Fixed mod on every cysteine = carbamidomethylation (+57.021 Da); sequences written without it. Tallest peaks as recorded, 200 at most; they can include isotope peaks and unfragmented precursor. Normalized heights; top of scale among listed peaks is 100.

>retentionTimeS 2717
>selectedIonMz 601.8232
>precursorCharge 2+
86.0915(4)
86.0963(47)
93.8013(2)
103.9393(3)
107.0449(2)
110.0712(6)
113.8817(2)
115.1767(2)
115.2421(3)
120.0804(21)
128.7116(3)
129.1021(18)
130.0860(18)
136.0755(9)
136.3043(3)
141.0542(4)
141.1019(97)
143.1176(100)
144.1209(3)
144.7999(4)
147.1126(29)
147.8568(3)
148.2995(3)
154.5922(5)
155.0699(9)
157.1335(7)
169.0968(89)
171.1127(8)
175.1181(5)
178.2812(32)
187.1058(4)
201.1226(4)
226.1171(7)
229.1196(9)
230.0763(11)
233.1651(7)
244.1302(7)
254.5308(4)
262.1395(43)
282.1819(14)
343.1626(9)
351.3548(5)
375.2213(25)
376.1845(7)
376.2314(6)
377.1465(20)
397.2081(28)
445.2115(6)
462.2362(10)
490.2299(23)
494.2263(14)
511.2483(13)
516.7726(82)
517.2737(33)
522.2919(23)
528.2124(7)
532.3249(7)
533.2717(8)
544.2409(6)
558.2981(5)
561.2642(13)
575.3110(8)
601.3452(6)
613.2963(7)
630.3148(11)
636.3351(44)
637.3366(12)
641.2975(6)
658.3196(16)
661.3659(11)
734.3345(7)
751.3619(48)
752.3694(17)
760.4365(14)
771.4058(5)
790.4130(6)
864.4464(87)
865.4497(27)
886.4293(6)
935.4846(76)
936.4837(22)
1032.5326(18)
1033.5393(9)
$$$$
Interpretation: GIPALDNFLDK 99%
PTMs: none | Precursor mass error: -2.0 ppm | From protein: Elongation factor 2 (EEF2, P13639) | Protein positions: 847-857 | Organism: Homo sapiens | Observed mass: 1201.632 Da | Specificity: one end was not made by the enzyme | Residues the ladder does not order: G1-I2
Annotation: L/I immonium = 86.10, F immonium = 120.08, y1-H2O = 129.10, y1-NH3 = 130.09, int PA-CO = 141.10, a2 = 143.12, a2 isotope = 144.12, y1 = 147.11, int PA = 169.10, b2 = 171.11, int LD-CO = 201.12, int LD = 229.12, int DN = 230.08, y2-H2O = 244.13, y2 = 262.14, int IPA = 282.18, int LDN = 343.16, y3 = 375.22, y6²⁺ = 376.18, int DNF = 377.15, int PALD = 397.21, int LDNF = 490.23, int PALDN = 511.25, y9²⁺ = 516.77, y9²⁺ isotope = 517.27, y4 = 522.29, y5 = 636.34, y5 isotope = 637.34, int PALDNF = 658.32, y6-NH3 = 734.33, y6 = 751.36, y6 isotope = 752.37, y7 = 864.45, y7 isotope = 865.45, y8 = 935.48, y8 isotope = 936.48, y9 = 1032.53, y9 isotope = 1033.54

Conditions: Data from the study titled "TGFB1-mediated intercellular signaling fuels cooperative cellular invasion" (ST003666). Sample source (organism): Homo sapiens. Sample details: material: conditioned medium; strain: leader subpopulation. Digestion of the proteins employed trypsin. Mass spectrometer: Thermo Orbitrap Fusion Lumos Tribrid. Fragmentation method: HCD.